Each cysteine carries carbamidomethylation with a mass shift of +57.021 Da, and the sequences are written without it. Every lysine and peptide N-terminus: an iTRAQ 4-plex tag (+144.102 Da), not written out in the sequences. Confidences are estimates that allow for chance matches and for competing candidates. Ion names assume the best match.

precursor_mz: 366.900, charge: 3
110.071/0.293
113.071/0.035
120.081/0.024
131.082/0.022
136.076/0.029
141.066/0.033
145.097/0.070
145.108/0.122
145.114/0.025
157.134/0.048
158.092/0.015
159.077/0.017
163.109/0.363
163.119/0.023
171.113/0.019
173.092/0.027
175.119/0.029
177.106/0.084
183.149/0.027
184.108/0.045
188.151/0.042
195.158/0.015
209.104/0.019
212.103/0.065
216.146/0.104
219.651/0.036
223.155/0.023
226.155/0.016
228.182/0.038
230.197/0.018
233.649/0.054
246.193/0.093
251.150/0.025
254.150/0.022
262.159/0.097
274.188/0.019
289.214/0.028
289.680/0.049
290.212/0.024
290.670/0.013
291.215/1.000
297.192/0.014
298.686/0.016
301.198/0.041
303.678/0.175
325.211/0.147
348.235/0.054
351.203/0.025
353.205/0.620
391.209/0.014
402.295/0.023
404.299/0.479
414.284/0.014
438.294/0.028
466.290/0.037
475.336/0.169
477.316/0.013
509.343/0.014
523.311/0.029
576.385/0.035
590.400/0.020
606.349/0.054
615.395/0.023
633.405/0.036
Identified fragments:
291.215	y1
404.299	y2
475.336	y3
576.385	y4
633.405	y5
216.146	b1
353.205	b2
177.106	b2++
466.290	b3
233.649	b3++
523.311	b4
262.159	b4++
274.188	y1-NH3
615.395	y5-H2O
606.349	b5-H2O
303.678	b5-H2O++
188.151	a1
325.211	a2
438.294	a3
131.082	internal GT-CO
141.066	internal GT-H2O
145.097	internal TA-CO
159.077	internal GT
171.113	internal LG
173.092	internal TA
223.155	internal HL-CO
251.150	internal HL
110.071	imm. H
145.108	tag ion
What it could be:
#1 AHLGTALK, probability 99%
Mods: only the fixed ones | Elemental formula: C44[13C]6H87N13[15N]2O12 | Monoisotopic mass: 1097.6801 Da | Intensity explained: 74% | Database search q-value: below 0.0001 | Protein: Small ribosomal subunit protein uS12 (Rps23, P62267) | Observed mass: 1097.678 Da

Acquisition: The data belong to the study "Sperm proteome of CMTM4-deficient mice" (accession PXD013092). Sample: Mus musculus. Sample conditions: material: sperm; itraq mix: Cmtm4 knockout and wild type. The sample was digested using trypsin. The peptides were measured on Q Exactive.